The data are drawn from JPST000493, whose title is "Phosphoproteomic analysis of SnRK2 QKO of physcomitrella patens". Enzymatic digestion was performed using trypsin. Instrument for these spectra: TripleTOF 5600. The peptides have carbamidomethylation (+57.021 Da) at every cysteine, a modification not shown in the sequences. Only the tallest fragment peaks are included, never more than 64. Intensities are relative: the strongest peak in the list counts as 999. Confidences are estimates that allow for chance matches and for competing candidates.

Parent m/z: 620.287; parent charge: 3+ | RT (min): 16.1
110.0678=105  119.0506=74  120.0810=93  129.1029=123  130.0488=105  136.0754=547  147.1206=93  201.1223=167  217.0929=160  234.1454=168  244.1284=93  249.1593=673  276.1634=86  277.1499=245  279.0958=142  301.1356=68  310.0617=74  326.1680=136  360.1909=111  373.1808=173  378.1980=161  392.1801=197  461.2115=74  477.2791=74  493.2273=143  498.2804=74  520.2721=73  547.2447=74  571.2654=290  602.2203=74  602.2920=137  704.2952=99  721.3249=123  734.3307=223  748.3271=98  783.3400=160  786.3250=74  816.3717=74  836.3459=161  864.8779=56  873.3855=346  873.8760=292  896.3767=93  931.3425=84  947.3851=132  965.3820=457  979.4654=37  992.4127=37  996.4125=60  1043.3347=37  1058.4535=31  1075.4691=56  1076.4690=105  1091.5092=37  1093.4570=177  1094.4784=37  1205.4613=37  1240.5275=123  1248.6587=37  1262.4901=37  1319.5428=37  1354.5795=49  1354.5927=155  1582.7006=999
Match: LYDLNFKEDNNDGSSK
How sure: near certain
Runners-up: none in contention
Calculated mass: 1857.8381 Da
Explained intensity: 66%
Cleavages seen: 12 of 15
Neutral mass: 1857.839 Da
Annotated peaks:
y2: 234.1454
y4: 378.1980
y5: 493.2273
y7: 721.3249
y8: 836.3459
y9: 965.3820
y10: 1093.4570
y10^2+: 547.2447
y11: 1240.5275
y12: 1354.5927
y13^2+: 734.3307
y14: 1582.7006
y15^2+: 873.3855
b2: 277.1499
b3: 392.1801
y1-H2O: 129.1029
y4-H2O: 360.1909
y7-NH3: 704.2952
y9-H2O: 947.3851
y10-H2O: 1075.4691
y10-NH3: 1076.4690
y14-NH3^2+: 783.3400
y15-NH3^2+: 864.8779
b5-NH3: 602.2920
a2: 249.1593
internal-YD: 279.0958
Imm-F: 120.0810
Imm-Y: 136.0754